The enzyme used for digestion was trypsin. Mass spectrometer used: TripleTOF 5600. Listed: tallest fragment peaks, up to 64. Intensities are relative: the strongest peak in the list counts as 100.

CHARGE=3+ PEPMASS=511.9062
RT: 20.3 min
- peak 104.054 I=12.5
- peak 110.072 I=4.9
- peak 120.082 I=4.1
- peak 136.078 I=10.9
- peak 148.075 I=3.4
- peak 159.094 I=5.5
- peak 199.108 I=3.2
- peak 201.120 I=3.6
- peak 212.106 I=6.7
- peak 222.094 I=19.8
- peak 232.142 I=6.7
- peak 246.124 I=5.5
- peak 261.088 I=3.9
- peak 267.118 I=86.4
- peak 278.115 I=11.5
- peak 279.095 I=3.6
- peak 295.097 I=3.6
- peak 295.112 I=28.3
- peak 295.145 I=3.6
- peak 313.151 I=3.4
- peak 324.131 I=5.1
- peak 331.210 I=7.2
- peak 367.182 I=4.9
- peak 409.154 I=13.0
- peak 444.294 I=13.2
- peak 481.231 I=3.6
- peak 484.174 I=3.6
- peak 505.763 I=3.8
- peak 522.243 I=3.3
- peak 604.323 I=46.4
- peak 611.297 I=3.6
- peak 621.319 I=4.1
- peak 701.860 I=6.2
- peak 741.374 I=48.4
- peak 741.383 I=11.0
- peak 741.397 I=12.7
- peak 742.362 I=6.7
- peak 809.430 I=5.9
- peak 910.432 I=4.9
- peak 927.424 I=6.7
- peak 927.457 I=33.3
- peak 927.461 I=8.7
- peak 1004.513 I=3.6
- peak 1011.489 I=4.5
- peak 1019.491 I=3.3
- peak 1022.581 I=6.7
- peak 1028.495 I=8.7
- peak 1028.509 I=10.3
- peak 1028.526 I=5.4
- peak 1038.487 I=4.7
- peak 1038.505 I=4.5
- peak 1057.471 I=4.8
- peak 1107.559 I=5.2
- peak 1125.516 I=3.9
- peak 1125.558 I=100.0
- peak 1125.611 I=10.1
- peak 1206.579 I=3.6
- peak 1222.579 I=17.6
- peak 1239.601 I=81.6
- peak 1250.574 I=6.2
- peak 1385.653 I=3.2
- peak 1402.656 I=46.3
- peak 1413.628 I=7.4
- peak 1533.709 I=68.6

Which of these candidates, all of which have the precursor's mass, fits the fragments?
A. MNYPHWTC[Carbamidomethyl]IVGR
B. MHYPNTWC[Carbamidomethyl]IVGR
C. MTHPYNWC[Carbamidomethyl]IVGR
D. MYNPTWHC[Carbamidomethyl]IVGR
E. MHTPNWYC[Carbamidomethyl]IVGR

D, MYNPTWHC[Carbamidomethyl]IVGR. The matched b and y ions number 8 for A, 5 for B, 5 for C, 12 for D and 5 for E.

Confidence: 99%
Fragment assignments:
y9: 1125.56
a2: 267.12
y10: 1239.60
precursor: 1533.71
y5: 604.32
y11: 1402.66
b2: 295.11
y10-NH3: 1222.58
y4: 444.29
b3: 409.15
immonium M: 104.05
int(YN): 278.12
y6: 741.38
immonium Y: 136.08
y8: 1028.51
y7: 927.46
y3: 331.21
y2: 232.14
immonium W: 159.09
y9-H2O: 1107.56
y7-NH3: 910.43
immonium H: 110.07
y8-NH3: 1011.49
int(WHC[Carbamidomethyl]): 484.17
y10-H2O(2+): 611.30
int(NPT): 313.15
int(PTWH): 522.24
y11-NH3: 1385.65
int(PT): 199.11